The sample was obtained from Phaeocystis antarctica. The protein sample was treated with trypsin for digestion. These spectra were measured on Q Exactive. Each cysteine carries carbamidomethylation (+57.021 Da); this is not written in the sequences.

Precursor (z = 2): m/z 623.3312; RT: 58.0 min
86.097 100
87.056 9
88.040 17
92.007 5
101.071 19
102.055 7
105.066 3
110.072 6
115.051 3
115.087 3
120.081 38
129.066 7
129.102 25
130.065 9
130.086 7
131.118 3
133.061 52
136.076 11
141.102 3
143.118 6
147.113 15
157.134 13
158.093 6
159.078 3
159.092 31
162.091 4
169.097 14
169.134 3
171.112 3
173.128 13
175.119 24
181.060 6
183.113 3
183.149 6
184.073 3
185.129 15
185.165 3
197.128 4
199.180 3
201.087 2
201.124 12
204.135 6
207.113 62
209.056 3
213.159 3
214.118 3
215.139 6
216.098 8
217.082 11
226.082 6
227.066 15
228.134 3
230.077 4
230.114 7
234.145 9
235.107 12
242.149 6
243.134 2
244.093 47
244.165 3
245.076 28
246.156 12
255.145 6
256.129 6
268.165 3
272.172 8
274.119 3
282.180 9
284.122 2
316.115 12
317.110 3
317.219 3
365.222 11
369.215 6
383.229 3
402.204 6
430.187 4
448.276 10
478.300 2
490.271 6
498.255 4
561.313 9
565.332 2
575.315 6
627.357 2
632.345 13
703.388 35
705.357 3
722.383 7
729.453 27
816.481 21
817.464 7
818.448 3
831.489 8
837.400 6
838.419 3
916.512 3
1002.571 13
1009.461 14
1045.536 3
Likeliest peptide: LSDNIAAAAFPR 90% / DQWSPALTISK 5%
The fragments do not clearly separate these candidates.
Modified residues: none | Elemental formula: C55H88N16O17 | Theoretical neutral mass: 1244.6513 Da | Precursor mass error: -2.8 ppm | Bond coverage: 8 of 11 | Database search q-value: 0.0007 | Protein: TOG domain-containing protein (PANT1444_LOCUS17644, A0A7S0HX33) | Protein's organism: Phaeocystis antarctica | Neutral mass: 1244.648 Da
Identified fragments for the first candidate:
86.097 → imm(L/I)
87.056 → imm(N)
88.040 → imm(D)
120.081 → imm(F)
158.093 → y1-NH3
173.128 → a2
175.119 → y1
183.113 → b2-H2O
201.124 → b2
214.118 → AAA internal
255.145 → y2-NH3
272.172 → y2
317.110 → SDN internal
430.187 → b4
490.271 → y4
561.313 → y5
632.345 → y6
703.388 → y7
816.481 → y8
1045.536 → y10